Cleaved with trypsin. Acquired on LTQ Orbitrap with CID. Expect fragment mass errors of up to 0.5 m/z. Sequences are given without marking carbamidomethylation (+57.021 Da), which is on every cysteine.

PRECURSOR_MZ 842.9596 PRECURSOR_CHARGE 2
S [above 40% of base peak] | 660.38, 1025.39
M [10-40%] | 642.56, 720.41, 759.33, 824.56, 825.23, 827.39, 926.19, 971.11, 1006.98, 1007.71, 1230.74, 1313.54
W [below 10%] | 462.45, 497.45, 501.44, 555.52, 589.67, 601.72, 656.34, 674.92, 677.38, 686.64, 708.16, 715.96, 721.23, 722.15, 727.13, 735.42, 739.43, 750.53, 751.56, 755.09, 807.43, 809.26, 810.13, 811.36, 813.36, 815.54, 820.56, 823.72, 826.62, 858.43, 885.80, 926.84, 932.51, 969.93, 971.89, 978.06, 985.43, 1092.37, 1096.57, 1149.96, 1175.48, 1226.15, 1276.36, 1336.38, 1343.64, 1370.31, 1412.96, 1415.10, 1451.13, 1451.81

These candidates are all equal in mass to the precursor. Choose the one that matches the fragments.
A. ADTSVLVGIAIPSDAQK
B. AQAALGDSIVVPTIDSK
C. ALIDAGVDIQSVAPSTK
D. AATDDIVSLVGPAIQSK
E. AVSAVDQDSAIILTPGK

Best fit: B
Count of matched b and y ions: 3 for A, 15 for B, 4 for C, 5 for D and 1 for E.

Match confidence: firm
Identified fragments: 660.38 y6; 1025.39 b11; 759.33 y7; 926.19 b10; 827.39 b9; 1230.74 y12; 1343.64 y13; 807.43 y16²⁺; 708.16 y14²⁺; 858.43 y8; 809.26 b9-H2O; 1451.81 b15